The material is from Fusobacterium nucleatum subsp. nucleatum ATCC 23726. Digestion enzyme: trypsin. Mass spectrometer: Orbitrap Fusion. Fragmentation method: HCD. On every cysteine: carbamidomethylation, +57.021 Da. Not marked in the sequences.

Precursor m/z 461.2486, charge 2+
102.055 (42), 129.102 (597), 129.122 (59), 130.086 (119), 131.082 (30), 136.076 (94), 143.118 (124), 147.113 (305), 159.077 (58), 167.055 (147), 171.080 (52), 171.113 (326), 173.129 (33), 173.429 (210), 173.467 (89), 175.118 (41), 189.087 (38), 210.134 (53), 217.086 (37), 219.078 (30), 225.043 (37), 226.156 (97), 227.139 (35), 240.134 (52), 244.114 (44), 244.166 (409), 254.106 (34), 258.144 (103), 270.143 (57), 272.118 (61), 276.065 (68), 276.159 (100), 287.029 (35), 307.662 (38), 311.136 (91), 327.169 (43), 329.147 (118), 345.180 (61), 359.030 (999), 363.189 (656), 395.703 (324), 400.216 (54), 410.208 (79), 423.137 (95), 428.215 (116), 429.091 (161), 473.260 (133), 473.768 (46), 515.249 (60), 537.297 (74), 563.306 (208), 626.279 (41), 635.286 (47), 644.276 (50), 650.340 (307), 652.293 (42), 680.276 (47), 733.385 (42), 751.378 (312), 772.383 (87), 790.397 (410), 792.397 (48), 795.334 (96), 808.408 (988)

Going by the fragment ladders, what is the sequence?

The precursor's neutral mass is 920.483 Da, given m/z 461.2486 and charge 2+.

We read the y series from the C-terminus, starting from water plus a proton (19.018):
y1 147.113: +128.095 = K
y2 276.159: +129.046 = E
y3 363.189: +87.030 = S
y5 563.306: +200.117 = a gap consistent with L/I + S, or T + V
y6 650.340: +87.034 = S
y7 751.378: +101.038 = T
y8 808.408: +57.030 = G
From the final y ion to the whole peptide (MH+): 113.08 = L/I

From these steps alone: LGTS[200.117]SEK. L stands for leucine or isoleucine, which have the same mass.

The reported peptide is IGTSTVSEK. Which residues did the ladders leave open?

Gap 200.117 -> TV (200.116)
Peptide mass: 920.481 Da (calculated).

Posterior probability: 99%
Matched peaks: 147.113 [y1]; 276.159 [y2]; 363.189 [y3]; 563.306 [y5]; 650.340 [y6]; 751.378 [y7]; 808.408 [y8]; 171.113 [b2]; 129.102 [y1-H2O]; 130.086 [y1-NH3]; 258.144 [y2-H2O]; 345.180 [y3-H2O]; 733.385 [y7-H2O]; 790.397 [y8-H2O]; 395.703 [y8-H2O++]; 143.118 [a2]; 244.166 [a3]; 131.082 [internal GT-CO]; 159.077 [internal GT]; 189.087 [internal TS]; 102.055 [immonium E]